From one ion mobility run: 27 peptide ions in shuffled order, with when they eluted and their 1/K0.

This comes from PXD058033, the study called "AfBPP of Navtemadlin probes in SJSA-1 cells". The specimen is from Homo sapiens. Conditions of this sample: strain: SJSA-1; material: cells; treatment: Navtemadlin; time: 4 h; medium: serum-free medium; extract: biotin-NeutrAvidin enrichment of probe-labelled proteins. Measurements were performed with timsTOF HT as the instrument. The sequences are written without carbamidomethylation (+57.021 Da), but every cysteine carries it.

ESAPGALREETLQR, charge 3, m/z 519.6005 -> 1/K0 0.877, RT 7.1 min
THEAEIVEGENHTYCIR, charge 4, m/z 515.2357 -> 1/K0 0.879, RT 7.6 min
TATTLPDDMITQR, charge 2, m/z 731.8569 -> 1/K0 1.028, RT 9.5 min
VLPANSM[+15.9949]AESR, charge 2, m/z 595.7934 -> 1/K0 0.934, RT 3.9 min
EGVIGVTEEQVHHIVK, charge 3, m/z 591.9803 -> 1/K0 0.872, RT 11.9 min
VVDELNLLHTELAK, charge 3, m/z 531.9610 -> 1/K0 0.911, RT 14.8 min
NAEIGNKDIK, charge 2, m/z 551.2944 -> 1/K0 0.912, RT 3.6 min
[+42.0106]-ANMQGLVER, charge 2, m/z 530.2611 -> 1/K0 0.879, RT 11.0 min
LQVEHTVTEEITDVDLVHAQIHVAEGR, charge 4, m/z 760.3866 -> 1/K0 1.041, RT 15.5 min
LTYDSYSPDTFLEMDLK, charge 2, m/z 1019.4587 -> 1/K0 1.192, RT 18.8 min
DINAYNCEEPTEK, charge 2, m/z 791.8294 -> 1/K0 1.029, RT 6.2 min
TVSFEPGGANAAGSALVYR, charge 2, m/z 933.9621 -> 1/K0 1.149, RT 13.1 min
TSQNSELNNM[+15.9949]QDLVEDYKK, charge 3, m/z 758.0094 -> 1/K0 0.962, RT 7.7 min
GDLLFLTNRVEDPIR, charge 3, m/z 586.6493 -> 1/K0 0.873, RT 16.6 min
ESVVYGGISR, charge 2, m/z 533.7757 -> 1/K0 0.899, RT 7.4 min
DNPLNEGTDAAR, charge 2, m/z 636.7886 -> 1/K0 0.955, RT 6.1 min
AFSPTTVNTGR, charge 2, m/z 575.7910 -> 1/K0 0.912, RT 6.7 min
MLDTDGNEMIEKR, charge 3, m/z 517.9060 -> 1/K0 0.867, RT 7.6 min
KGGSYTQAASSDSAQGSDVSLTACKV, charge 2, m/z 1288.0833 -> 1/K0 1.274, RT 7.9 min
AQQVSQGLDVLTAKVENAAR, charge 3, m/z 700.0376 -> 1/K0 0.993, RT 14.5 min
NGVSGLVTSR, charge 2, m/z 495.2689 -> 1/K0 0.860, RT 7.2 min
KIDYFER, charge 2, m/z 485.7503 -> 1/K0 0.890, RT 7.2 min
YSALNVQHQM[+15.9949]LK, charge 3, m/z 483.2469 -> 1/K0 0.858, RT 6.9 min
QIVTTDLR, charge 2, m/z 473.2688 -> 1/K0 0.871, RT 7.5 min
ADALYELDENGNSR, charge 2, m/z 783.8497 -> 1/K0 1.056, RT 9.4 min
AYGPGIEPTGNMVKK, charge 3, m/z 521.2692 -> 1/K0 0.859, RT 7.6 min
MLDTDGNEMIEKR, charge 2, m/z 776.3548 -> 1/K0 1.100, RT 7.6 min